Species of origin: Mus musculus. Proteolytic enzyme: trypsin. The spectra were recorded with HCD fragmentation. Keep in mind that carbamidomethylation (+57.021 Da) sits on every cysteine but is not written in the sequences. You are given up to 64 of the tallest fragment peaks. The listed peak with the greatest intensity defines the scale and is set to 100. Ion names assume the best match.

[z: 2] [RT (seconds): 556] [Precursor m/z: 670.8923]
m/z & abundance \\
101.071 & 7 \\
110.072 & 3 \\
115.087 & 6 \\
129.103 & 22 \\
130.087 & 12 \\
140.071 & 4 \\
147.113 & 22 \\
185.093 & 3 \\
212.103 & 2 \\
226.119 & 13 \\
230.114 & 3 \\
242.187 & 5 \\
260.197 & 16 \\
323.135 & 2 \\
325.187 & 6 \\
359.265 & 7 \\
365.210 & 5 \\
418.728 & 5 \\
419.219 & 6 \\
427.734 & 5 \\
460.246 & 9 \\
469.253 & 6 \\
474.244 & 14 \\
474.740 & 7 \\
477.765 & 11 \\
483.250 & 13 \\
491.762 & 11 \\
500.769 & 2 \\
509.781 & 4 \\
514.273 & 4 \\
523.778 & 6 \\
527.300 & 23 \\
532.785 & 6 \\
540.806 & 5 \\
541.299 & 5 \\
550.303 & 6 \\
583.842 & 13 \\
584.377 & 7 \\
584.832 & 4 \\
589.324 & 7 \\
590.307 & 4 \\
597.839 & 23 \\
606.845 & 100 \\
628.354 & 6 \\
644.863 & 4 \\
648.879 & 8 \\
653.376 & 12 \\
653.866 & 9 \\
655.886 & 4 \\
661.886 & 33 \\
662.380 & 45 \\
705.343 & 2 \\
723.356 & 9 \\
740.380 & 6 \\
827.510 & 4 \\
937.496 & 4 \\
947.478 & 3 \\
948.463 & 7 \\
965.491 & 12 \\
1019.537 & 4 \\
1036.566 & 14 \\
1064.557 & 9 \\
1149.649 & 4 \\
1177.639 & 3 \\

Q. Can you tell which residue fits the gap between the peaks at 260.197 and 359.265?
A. gap=99.068; residue=valine (V); residue mass=99.068

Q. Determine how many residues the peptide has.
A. The peptide has 11 residues.

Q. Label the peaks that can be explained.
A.
  147.113 y1 +K
  260.197 y2 +L
  359.265 y3 +V
  584.377 y5 +PQ
  827.510 y7 +RS
  230.114 b2 +QT
  514.273 b4 +QR
  427.734 b7^2+ +RSP
  491.762 b8^2+ +Q
  541.299 b9^2+ +V
  597.839 b10^2+ +L
  129.103 y1-18
  130.087 y1-17
  242.187 y2-18
  212.103 b2-18
  740.380 b6-17
  418.728 b7-18^2+
  419.219 b7-17^2+
  965.491 b8-17
  483.250 b8-17^2+
  1064.557 b9-17
  532.785 b9-17^2+
  1177.639 b10-17
  589.324 b10-17^2+
  101.071 a1
  661.886 precursor-18^2+
  662.380 precursor-17^2+
  185.093 SP internal
  226.119 PQ internal
  325.187 PQV internal
  469.253 RSPQ internal

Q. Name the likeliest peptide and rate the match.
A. QTQRRSPQVLK [99%]

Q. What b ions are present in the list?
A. b2, b4, b7, b8, b9 and b10.

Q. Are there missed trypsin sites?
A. It contains 2, located after R4 and R5.

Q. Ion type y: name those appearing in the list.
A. y1, y2, y3, y5 and y7.